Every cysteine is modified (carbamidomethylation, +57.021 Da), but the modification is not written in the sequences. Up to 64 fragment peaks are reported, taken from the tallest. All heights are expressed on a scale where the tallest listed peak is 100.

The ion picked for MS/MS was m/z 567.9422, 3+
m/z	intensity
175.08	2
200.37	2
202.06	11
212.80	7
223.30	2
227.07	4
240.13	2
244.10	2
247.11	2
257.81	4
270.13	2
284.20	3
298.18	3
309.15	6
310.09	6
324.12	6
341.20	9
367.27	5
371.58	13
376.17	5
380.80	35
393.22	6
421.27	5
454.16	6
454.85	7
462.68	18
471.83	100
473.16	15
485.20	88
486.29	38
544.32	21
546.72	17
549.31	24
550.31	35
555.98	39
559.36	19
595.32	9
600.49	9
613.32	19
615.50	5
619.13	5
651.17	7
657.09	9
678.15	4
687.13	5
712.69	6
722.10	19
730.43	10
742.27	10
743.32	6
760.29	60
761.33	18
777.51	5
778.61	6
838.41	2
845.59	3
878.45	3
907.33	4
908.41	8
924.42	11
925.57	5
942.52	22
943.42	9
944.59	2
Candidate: [+42.0106]-ERDLGM[+15.9949]PDGEAALAAK [0.85]
Elemental formula: C70H116N20O27S
Monoisotopic mass: 1700.8040 Da
Precursor mass error: +0.5 ppm
Cleavages seen: 8 of 15
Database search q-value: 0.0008
Protein: KN motif and ankyrin repeat domain-containing protein 2 (KANK2, Q63ZY3)
Protein's organism: Homo sapiens
Order not shown by the fragments: E1-L4, G9-E10, A12-A15
Explained peaks:
175.08	2	none
200.37	2	none
202.06	11	none
212.80	7	none
223.30	2	none
227.07	4	none
240.13	2	none
244.10	2	none
247.11	2	none
257.81	4	none
270.13	2	none
284.20	3	none
298.18	3	none
309.15	6	none
310.09	6	b2-18
324.12	6	none
341.20	9	none
367.27	5	none
371.58	13	none
376.17	5	none
380.80	35	b6^2
393.22	6	none
421.27	5	none
454.16	6	none
454.85	7	none
462.68	18	y10-18^2
471.83	100	y10^2
473.16	15	y5
485.20	88	none
486.29	38	none
544.32	21	y6
546.72	17	none
549.31	24	none
550.31	35	none
555.98	39	b4
559.36	19	none
595.32	9	b5-18
600.49	9	none
613.32	19	b5
615.50	5	b11^2
619.13	5	none
651.17	7	none
657.09	9	none
678.15	4	none
687.13	5	none
712.69	6	none
722.10	19	none
730.43	10	y8
742.27	10	b6-18
743.32	6	none
760.29	60	b6
761.33	18	b6 iso1
777.51	5	none
778.61	6	b15^2
838.41	2	none
845.59	3	y9
878.45	3	none
907.33	4	none
908.41	8	none
924.42	11	y10-18
925.57	5	y10-18 iso1
942.52	22	y10
943.42	9	y10 iso1
944.59	2	none

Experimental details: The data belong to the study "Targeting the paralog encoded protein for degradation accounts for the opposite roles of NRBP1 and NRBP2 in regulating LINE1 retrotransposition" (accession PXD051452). The biological material was derived from Homo sapiens. Conditions of this sample: strain: MCF-7; material: cells; extract: immunoprecipitate, in-gel trypsin digest. The proteins underwent trypsin digestion. Fragment tolerance: 0.5 m/z.